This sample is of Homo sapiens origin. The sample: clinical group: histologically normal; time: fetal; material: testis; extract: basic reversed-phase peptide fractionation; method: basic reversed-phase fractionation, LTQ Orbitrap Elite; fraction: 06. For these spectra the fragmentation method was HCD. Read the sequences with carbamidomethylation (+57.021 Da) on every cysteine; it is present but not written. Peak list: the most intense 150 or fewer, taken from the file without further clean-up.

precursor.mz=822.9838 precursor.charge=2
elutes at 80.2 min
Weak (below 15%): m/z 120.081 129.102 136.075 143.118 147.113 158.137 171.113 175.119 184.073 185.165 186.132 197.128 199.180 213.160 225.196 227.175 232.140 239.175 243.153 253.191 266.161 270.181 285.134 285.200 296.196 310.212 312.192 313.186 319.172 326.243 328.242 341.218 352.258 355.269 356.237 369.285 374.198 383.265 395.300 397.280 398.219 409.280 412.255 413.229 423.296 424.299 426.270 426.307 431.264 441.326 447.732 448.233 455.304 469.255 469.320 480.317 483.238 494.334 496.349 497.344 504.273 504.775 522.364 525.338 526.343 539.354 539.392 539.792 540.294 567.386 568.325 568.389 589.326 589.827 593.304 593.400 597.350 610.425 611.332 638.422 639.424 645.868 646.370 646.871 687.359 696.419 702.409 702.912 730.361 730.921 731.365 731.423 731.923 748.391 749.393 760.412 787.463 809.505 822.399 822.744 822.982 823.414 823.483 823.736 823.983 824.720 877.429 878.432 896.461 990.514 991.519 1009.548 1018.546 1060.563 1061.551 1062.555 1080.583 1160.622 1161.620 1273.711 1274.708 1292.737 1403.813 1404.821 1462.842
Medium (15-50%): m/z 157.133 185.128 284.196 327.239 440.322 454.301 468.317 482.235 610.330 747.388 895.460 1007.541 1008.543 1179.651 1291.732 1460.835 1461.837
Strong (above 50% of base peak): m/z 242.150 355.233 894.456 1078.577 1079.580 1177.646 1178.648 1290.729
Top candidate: AIGLLVAIFHKYSGR
Est. probability: 0.99
Mods: none | Calculated mass: 1643.9511 Da | Error: +1.2 ppm | Matched intensity: 88% | Bonds covered: 14 of 14 | Measured neutral mass: 1643.953 Da | Order not fixed by the main ion series: none
Assigned peaks: y9 1078.577 | b3 242.150 | y10 1177.646 | b4 355.233 | y7 894.456 | y9 13C 1079.580 | y11 1290.729 | y10 13C 1178.648 | a4 327.239 | internal-IGL 284.196 | y8 1007.541 | y6 747.388 | a2 157.133 | y11 13C 1291.732 | y7 13C 895.460 | y8 13C 1008.543 | y5 610.330 | b2 185.128 | y4 482.235 | y13 1460.835 | y13 13C 1461.837 | b5 468.317 | a5 440.322 | y10 13C2 1179.651 | parent 2+ 13C 823.483 | y10 2+ 589.326 | y9 13C2 1080.583 | parent 2+ 822.982 | y6 13C 748.391 | y11 2+ 645.868 | y13 2+ 730.921 | y9 2+ 539.792 | b4 13C 356.237 | y11 13C2 1292.737 | y3 319.172 | b6 567.386 | internal-GLLV 383.265 | y13 2+ 13C 731.423 | b3 13C 243.153 | y10 2+ 13C 589.827 | y9 2+ 13C 540.294 | internal-IG-CO 143.118 | y1 175.119 | y11 2+ 13C 646.370 | b7 638.422 | internal-IG 171.113 | internal-IGLL 397.280 | parent 2+ 13C2 823.983 | a4 13C 328.242 | y9-NH3 1061.551 | internal-HK 266.161 | y5 13C 611.332 | y13 13C2 1462.842 | internal-IGL 13C 285.200 | y10-NH3 1160.622 | y7 2+ 447.732 | y8 2+ 504.273 | y8 13C2 1009.548 | a6 539.392 | internal-LV-CO 185.165 | y7-NH3 877.429 | y7 13C2 896.461 | internal-LV 213.160 | immonium F 120.081 | y4 13C 483.238 | internal-LL 227.175 | internal-FH 285.134 | y6-NH3 730.361 | y13 2+ 13C2 731.923 | y5-NH3 593.304 | y10-NH3 13C 1161.620 | internal-FHK 413.229 | y11-NH3 1273.711 | a2 13C 158.137 | y2 232.140 | b5 13C 469.320 | y9-NH3 13C 1062.555 | y12 1403.813 | y8-NH3 990.514 | y12 2+ 702.409 | internal-LL-CO 199.180 | y7 2+ 13C 448.233 | y11 2+ 13C2 646.871 | a7 610.425 | a5 13C 441.326 | b6 13C 568.389 | y6 13C2 749.393 | internal-LLV 326.243 | immonium Y 136.075 | y8 2+ 13C 504.775 | b7 13C 639.424 | internal-AIFH 469.255 | y11-NH3 13C 1274.708 | y6-NH3 13C 731.365 | y12 2+ 13C 702.912 | y12 13C 1404.821 | b2 13C 186.132 | y7-NH3 13C 878.432 | y8-NH3 13C 991.519 | y14 2+ 787.463 | y9-H2O 1060.563 | internal-IFH 398.219 | internal-VAIF 431.264